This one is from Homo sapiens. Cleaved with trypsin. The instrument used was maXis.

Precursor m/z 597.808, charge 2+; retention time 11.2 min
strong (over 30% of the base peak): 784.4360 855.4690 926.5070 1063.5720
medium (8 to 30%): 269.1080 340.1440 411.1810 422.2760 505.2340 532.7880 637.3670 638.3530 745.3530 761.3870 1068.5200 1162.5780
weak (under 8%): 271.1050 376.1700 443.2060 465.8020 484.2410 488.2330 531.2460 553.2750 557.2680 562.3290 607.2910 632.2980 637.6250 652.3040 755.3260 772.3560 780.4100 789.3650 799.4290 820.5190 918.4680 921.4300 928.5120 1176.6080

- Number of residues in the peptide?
  11 amino acid residues.

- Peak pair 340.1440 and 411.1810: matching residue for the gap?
  Gap 71.0370: alanine (A), residue mass 71.0371.

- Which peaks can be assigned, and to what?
  269.1080 b2, 340.1440 b3, 411.1810 b4, 422.2760 y3, 562.3290 y5-H2O, 637.3670 y6, 755.3260 b8-H2O, 784.4360 y7, 855.4690 y8, 926.5070 y9, 1063.5720 y10

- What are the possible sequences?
  #1 MHAAFGGTFKK (confident)